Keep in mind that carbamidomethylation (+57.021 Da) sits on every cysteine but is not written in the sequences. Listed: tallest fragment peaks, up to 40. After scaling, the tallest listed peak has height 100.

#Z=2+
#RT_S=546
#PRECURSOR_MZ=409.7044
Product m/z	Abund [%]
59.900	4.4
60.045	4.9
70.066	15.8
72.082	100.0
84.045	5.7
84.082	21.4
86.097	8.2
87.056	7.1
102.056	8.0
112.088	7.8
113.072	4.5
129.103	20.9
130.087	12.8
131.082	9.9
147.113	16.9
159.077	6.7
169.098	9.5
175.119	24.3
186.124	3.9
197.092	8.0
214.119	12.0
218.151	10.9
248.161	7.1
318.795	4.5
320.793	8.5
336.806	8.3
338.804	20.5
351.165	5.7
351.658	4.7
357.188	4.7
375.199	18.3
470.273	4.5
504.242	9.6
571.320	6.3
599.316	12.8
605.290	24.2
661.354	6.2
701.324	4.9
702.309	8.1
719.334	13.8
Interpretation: VNTEAER [confident, 99%]
Chemical formula: C32H55N11O14; Calculated monoisotopic mass: 817.3930 Da; Precursor error: +1.5 ppm; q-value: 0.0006; Order not shown by the fragments: A5-E6
Identified fragments: 175.119: y1, 375.199: y3, 504.242: y4, 605.290: y5, 719.334: y6, 214.119: b2, 357.188: y3-H2O, 701.324: y6-H2O, 702.309: y6-NH3, 351.165: y6-H2O^2, 351.658: y6-NH3^2, 197.092: b2-NH3, 186.124: a2, 72.082: V immonium, 84.045: E-H2O immonium, 87.056: N immonium, 102.056: E immonium, 112.088: R-NH3 immonium

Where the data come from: The digesting enzyme was trypsin. The spectra were recorded with HCD fragmentation.